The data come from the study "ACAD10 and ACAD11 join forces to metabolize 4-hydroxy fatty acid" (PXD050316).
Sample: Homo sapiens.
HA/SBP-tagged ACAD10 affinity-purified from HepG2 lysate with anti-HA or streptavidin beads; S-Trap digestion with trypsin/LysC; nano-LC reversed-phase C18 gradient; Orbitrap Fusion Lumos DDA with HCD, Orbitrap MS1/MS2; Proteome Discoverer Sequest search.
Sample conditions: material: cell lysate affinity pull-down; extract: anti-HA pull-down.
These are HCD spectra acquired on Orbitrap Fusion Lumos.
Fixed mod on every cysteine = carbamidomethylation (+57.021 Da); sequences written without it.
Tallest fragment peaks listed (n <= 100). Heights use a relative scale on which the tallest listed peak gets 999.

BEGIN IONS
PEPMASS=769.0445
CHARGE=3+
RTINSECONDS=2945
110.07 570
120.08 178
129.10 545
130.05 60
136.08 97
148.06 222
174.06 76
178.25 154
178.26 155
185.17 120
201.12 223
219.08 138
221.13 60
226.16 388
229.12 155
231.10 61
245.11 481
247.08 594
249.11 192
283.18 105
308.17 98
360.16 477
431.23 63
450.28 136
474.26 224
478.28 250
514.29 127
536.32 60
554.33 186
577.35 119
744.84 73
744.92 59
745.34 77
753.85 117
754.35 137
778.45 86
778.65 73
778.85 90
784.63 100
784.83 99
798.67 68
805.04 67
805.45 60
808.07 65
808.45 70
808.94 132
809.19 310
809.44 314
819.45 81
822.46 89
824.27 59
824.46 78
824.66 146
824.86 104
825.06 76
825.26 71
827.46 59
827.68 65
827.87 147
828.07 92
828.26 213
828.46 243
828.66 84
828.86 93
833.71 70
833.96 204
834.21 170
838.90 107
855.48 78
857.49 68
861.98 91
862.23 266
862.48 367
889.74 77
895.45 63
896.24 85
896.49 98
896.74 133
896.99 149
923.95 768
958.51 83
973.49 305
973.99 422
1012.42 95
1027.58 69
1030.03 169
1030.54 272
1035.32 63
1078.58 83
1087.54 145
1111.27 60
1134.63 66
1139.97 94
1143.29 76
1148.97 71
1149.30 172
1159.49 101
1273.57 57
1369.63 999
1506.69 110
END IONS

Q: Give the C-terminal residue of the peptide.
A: Glutamate (E).

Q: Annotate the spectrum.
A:
  110.07 H immonium
  120.08 F immonium
  130.05 y(1)-H2O
  148.06 y(1)
  219.08 a(2)
  247.08 b(2)
  308.17 int GLH
  360.16 b(3)
  744.84 y(12)-H2O^2
  745.34 y(12)-H2O^2+i
  753.85 y(12)^2
  754.35 y(12)^2+i
  838.90 y(14)^2
  895.45 y(15)^2
  923.95 y(16)^2
  973.49 y(17)^2
  973.99 y(17)^2+i
  1012.42 y(8)
  1030.03 y(18)^2
  1030.54 y(18)^2+i
  1087.54 y(19)^2
  1159.49 y(9)
  1369.63 y(11)
  1506.69 y(12)

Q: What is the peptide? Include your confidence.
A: MDLVGLGLHPLFSSRFEEEE
Estimated confidence: almost certain